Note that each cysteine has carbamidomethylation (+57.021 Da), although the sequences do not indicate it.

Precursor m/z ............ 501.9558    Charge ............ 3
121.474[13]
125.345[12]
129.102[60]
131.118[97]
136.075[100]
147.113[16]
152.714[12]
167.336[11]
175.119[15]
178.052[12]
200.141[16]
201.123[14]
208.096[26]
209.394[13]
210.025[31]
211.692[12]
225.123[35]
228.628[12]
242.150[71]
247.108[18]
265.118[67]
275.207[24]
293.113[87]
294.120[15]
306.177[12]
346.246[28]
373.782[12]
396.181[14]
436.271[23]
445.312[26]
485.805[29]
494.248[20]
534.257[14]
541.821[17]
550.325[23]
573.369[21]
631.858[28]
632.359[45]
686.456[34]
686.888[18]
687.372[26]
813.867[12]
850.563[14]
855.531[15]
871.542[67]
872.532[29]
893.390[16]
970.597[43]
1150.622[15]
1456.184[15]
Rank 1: LQYEVGQLQVAKK
Match confidence: 0.99
Calculated mass: 1502.8457 Da
Cleavages seen: 10 of 12
Precursor neutral mass: 1502.846 Da
Order not shown by the fragments: L1-Q2, G6-Q7
What each peak is:
121.474[13] ?
125.345[12] ?
129.102[60] y1-H2O
131.118[97] ?
136.075[100] immonium Y
147.113[16] y1
152.714[12] ?
167.336[11] ?
175.119[15] ?
178.052[12] ?
200.141[16] AK internal
201.123[14] ?
208.096[26] ?
209.394[13] ?
210.025[31] ?
211.692[12] ?
225.123[35] b2-NH3
228.628[12] ?
242.150[71] b2
247.108[18] ?
265.118[67] YE-CO internal
275.207[24] y2
293.113[87] YE internal
294.120[15] ?
306.177[12] ?
346.246[28] y3
373.782[12] ?
396.181[14] ?
436.271[23] y8²⁺
445.312[26] y4
485.805[29] y9²⁺
494.248[20] ?
534.257[14] b4
541.821[17] y10-NH3²⁺
550.325[23] y10²⁺
573.369[21] y5
631.858[28] y11²⁺
632.359[45] ?
686.456[34] y6
686.888[18] y12-H2O²⁺
687.372[26] y12-NH3²⁺
813.867[12] ?
850.563[14] ?
855.531[15] ?
871.542[67] y8
872.532[29] ?
893.390[16] ?
970.597[43] y9
1150.622[15] ?
1456.184[15] ?

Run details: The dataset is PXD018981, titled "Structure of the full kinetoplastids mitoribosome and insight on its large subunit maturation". Species listed for the study: Leishmania tarentolae and Trypanosoma cruzi cruzi. The peptides come from proteins digested with trypsin. Tandem mass spectra were obtained on Q Exactive.